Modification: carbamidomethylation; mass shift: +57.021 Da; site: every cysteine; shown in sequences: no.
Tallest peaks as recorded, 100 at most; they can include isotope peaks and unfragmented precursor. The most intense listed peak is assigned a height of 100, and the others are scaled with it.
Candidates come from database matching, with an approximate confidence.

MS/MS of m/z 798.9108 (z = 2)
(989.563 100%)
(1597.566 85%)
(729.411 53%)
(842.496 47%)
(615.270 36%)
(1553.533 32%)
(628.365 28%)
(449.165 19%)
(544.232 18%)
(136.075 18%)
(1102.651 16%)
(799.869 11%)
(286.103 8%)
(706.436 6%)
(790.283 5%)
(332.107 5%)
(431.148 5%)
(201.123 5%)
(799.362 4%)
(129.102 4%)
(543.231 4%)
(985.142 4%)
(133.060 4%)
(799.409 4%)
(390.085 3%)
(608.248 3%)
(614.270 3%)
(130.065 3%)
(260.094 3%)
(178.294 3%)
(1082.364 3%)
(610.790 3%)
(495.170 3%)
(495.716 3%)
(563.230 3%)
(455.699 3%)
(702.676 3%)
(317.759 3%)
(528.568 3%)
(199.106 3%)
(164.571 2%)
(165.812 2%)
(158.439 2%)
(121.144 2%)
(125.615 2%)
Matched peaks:
989.563	y9
729.411	y7
842.496	y8
628.365	y6
136.075	immonium Y
1102.651	y10
332.107	b3
129.102	y1-18
608.248	b5
495.170	b4
Potential peptides:
1) DTS(fo)YLFITGPEVVK: very low, 20%
2) DT(fo)SYLFITGPEVVK: very low, 15%
The fragments leave the site open.
Precursor neutral mass: 1595.807 Da

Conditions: Origin (species): Mus musculus. Sample details: material: CD4+ effector T cells; extract: Strep-Tactin affinity purification of PD-1 complexes. Enzymatic digestion was performed using trypsin. The experiment used Orbitrap Fusion Lumos as its mass spectrometer. Where isotope peaks gave a fragment's charge, it was converted to its singly charged m/z.